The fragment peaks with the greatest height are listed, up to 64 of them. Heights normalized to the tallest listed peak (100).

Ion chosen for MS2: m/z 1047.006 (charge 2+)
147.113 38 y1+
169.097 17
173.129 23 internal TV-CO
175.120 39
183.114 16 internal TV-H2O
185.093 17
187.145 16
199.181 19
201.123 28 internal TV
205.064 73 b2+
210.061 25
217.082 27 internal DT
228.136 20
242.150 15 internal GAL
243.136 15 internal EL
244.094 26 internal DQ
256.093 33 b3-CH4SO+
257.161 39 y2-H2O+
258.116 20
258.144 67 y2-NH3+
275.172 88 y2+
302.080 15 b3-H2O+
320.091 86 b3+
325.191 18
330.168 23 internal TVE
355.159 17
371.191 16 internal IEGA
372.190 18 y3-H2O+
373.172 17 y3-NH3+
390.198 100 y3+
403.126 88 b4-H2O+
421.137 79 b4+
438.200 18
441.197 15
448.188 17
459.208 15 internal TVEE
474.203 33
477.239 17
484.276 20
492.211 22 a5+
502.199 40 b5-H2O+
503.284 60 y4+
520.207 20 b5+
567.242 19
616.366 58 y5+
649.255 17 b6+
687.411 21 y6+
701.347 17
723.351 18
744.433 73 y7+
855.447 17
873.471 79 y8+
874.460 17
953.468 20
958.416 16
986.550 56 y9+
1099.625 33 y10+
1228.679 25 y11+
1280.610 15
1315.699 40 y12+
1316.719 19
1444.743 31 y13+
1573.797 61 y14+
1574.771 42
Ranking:
* M[+15.9949]GDTVEESELIEGALIDQK (99%)
Modifications: oxidation on M1; Molecular formula: C87H145N21O36S; Calculated monoisotopic mass: 2091.9882 Da; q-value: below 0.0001; Species: Caenorhabditis elegans

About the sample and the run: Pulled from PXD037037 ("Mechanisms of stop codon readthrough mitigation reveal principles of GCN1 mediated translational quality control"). The study covers Caenorhabditis elegans and Homo sapiens. The peptides come from proteins digested with trypsin. Acquisition: HCD on Q Exactive HF.